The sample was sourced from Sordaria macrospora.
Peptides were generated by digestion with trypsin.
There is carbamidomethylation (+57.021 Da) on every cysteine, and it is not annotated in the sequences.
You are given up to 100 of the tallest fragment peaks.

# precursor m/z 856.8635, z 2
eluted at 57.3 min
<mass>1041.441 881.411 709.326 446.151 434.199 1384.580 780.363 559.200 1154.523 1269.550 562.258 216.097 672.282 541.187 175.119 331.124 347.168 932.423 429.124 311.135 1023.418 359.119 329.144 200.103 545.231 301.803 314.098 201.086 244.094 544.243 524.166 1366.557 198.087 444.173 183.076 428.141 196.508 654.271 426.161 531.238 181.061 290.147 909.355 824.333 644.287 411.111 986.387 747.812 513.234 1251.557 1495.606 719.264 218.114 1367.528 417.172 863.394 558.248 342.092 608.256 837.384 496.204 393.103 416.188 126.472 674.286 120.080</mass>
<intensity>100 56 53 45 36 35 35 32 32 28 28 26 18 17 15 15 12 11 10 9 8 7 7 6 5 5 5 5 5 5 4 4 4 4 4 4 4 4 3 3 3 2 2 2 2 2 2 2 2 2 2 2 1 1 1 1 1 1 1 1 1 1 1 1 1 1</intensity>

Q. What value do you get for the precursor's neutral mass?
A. Computed: 1711.712 Da. Method: (m/z − 1.00728) × 2.

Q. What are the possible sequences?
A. [Acetyl]-ASQDDLCTAFQSGDR, 0.99

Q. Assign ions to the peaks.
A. 120.080 [immonium F], 175.119 [y1], 183.076 [b2-H2O], 198.087 [int SQ-H2O], 201.086 [b2], 216.097 [int SQ], 244.094 [int QD], 290.147 [y2], 311.135 [b3-H2O], 329.144 [b3], 331.124 [int SQD], 347.168 [y3], 359.119 [int QDD], 416.188 [y4-H2O], 417.172 [y4-NH3], 426.161 [b4-H2O], 434.199 [y4], 444.173 [b4], 446.151 [int SQDD], 541.187 [b5-H2O], 544.243 [y5-H2O], 545.231 [y5-NH3], 559.200 [b5], 562.258 [y5], 644.287 [a6], 654.271 [b6-H2O], 672.282 [b6], 709.326 [y6], 747.812 [y13-H2O²⁺], 780.363 [y7], 863.394 [y8-H2O], 881.411 [y8], 986.387 [b9-H2O], 1041.441 [y9], 1154.523 [y10], 1269.550 [y11], 1366.557 [b12], 1384.580 [y12], 1495.606 [y13-NH3]

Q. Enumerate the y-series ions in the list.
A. y1, y2, y3, y4, y5, y6, y7, y8, y9, y10, y11 and y12.

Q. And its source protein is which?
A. EF-hand domain-containing protein (SMACR_12786, A0A8S8ZSC3), residues 2 to 16.

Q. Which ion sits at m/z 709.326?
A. The signal at m/z 709.326 is annotated y6: the last 6 residues (FQSGDR), charge 1+.